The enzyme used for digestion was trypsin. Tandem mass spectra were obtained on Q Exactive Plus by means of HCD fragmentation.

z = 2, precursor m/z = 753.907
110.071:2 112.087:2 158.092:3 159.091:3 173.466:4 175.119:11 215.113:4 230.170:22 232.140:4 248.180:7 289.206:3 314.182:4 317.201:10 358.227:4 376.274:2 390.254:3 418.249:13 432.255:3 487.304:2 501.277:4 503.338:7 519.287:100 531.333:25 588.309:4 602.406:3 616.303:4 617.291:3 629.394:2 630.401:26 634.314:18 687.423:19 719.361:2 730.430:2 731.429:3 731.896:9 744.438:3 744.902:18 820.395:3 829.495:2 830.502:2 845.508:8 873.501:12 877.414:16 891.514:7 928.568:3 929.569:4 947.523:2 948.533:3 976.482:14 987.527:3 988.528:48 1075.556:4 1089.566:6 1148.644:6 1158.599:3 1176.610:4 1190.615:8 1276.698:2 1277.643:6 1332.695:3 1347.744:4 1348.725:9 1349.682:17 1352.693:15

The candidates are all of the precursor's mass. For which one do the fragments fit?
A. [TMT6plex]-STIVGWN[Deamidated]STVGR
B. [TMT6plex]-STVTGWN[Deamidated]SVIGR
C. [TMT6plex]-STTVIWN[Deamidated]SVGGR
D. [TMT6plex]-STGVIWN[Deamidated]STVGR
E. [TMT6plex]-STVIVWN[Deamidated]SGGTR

A. Matches (b and y ions) = 20 for A, 9 for B, 8 for C, 16 for D and 8 for E.

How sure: 99%
Peak assignments: y(5)+ (519.287); b(7)+ (988.528); b(4)+ (630.401); b(3)+ (531.333); whole tag (230.170); b(5)+ (687.423); y(6)+ (634.314); p-H2O++ (744.902); y(8)+ (877.414); y(9)+ (976.482); b(2)+ (418.249); b(6)+ (873.501); y(1)+ (175.119); b(1)+ (317.201); a(6)+ (845.508); y(11)+ (1190.615); a(3)+ (503.338); y(10)+ (1089.566); b(8)+ (1075.556); y(2)-NH3+ (215.113); y(5)-H2O+ (501.277); y(6)-H2O+ (616.303); y(2)+ (232.140); b(9)+ (1176.610); y(3)-NH3+ (314.182); y(1)-NH3+ (158.092); Imm-W (159.091); y(7)+ (820.395); y(4)+ (432.255); b(9)-H2O+ (1158.599); a(2)+ (390.254); b(11)+ (1332.695); a(4)+ (602.406); y(6)-NH3+ (617.291); a(1)+ (289.206); Imm-R-NH3 (112.087)